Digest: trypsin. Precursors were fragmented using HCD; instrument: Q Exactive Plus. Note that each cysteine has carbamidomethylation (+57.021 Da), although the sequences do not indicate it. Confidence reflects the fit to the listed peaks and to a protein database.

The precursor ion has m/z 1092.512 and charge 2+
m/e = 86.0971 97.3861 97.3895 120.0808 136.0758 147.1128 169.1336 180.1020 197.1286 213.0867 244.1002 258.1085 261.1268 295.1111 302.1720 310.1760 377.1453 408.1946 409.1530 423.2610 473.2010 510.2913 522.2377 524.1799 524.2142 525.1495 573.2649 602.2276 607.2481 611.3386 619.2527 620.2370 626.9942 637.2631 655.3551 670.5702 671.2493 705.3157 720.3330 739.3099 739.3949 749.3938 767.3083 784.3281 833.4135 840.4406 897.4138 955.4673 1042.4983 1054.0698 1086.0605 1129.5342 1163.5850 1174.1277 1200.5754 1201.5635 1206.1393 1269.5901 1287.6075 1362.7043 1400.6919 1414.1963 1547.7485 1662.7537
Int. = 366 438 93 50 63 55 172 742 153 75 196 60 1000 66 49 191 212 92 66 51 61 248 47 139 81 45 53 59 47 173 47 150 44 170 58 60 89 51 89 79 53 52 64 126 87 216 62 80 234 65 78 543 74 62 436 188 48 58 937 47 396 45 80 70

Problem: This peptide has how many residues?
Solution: 19 residues in total.

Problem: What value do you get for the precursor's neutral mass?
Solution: By the relation M = (m/z − 1.00728) × 2, M is 2183.009 Da.

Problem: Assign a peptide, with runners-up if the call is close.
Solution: LM[Oxidation]FNDFLSASSDTQTSLYK
Chance of being right: 0.99

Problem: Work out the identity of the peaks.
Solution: immonium L/I = 86.10, immonium F = 120.08, immonium Y = 136.08, y1 = 147.11, b2-CH4SO = 197.13, b2 = 261.13, internal M[Oxidation]F = 295.11, internal TSL = 302.17, y2 = 310.18, internal FND = 377.15, b3 = 408.19, internal M[Oxidation]FN = 409.15, y3 = 423.26, y4 = 510.29, b4 = 522.24, internal M[Oxidation]FND = 524.18, internal FNDF = 524.21, b5-CH4SO = 573.26, y5 = 611.34, b5-H2O = 619.25, b5-NH3 = 620.24, b5 = 637.26, b6-CH4SO = 720.33, y6 = 739.39, b6-NH3 = 767.31, b6 = 784.33, b7-CH4SO = 833.41, y7 = 840.44, b7 = 897.41, y8 = 955.47, y9 = 1042.50, y10 = 1129.53, y11 = 1200.58, y12-H2O = 1269.59, y12 = 1287.61, y13 = 1400.69, y14 = 1547.75, y15 = 1662.75

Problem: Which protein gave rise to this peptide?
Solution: Hydroxymethylglutaryl-CoA synthase, mitochondrial (HMGCS2, P54868), residues 315 to 333.

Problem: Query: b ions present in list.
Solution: b2, b3, b4, b5, b6 and b7.